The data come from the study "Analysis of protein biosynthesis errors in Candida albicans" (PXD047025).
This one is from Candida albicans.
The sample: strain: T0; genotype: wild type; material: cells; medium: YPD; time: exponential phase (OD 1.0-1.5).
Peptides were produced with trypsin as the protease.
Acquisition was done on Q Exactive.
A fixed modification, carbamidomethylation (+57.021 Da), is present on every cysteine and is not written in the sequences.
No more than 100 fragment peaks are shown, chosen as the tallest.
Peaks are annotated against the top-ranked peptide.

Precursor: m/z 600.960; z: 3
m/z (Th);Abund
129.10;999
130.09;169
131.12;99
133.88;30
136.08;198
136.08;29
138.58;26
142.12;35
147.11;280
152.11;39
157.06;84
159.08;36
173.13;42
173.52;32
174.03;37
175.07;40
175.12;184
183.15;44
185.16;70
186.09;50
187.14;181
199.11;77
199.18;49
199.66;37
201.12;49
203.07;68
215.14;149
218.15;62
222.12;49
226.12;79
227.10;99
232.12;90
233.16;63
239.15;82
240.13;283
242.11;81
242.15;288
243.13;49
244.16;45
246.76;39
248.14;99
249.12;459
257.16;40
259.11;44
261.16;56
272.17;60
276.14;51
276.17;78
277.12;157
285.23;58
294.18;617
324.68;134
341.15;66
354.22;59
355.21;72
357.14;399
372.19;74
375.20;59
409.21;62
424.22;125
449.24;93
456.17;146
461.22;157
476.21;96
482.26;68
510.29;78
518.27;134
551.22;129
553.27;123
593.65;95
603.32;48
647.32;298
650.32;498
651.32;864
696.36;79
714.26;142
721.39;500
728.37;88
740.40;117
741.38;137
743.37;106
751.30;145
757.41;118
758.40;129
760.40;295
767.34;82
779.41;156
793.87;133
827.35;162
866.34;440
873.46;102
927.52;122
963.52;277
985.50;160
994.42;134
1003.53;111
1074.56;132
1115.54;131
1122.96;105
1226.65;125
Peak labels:
mz,ion
147.11,y1
218.15,y2
355.21,y3
518.27,y4
647.32,y5
760.40,y6
793.87,y13++
215.14,b2
129.10,y1-H2O
130.09,y1-NH3
201.12,y2-NH3
743.37,y6-NH3
372.19,y6-NH3++
985.50,y8-NH3
294.18,b3-H2O
187.14,a2
341.15,internal PEN
456.17,internal PEND
714.26,internal PENDEE
136.08,immonium Y
Proposed peptide: ITPENDEELIEYHAK
Match probability: 0.99
Other possibilities: none close
PTMs: none
Elemental formula: C79H121N19O29
Monoisotopic mass: 1799.8578 Da
Explained intensity: 30%
Protein match: Mitochondrial 54S ribosomal protein YmL22 (CAALFM_C403410WA, A0A1D8PLT6)
Location: 72-86
Taxon: Candida albicans
Precursor neutral mass: 1799.858 Da
Residues the ladder does not order: I1-T2, P3-L9